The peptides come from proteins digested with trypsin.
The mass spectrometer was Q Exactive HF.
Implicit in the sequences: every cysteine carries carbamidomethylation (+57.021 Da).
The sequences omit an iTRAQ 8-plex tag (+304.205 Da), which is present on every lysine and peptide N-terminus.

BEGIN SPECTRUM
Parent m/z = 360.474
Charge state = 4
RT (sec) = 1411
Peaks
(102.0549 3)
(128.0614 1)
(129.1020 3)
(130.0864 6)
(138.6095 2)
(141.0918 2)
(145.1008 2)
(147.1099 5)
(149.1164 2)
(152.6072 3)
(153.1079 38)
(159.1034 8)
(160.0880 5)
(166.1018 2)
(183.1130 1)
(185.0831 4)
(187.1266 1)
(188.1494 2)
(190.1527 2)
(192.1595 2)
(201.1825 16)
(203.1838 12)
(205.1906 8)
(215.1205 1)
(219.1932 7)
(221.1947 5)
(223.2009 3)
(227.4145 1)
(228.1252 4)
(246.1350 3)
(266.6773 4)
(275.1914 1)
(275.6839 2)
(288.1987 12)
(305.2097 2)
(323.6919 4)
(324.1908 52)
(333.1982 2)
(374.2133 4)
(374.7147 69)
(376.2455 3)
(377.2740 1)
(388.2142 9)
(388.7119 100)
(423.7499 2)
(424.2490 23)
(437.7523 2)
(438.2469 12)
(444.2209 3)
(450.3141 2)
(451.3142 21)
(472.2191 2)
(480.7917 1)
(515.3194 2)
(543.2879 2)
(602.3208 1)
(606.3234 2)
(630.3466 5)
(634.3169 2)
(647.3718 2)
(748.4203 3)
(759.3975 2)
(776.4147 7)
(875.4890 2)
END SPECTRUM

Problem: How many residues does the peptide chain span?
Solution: 7 residues in total.

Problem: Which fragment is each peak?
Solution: 451.3142 is y1; 376.2455 is b1; 266.6773 is b2^2+; 647.3718 is b3; 324.1908 is b3^2+; 776.4147 is b4; 388.7119 is b4^2+; 875.4890 is b5; 438.2469 is b5^2+; 515.3194 is b2-17; 630.3466 is b3-17; 759.3975 is b4-17; 748.4203 is a4; 102.0549 is immonium E; 305.2097 is intact tag

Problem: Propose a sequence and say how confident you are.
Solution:
1. ARDEVIK (confidence 0.99)

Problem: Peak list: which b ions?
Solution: b1, b2, b3, b4 and b5.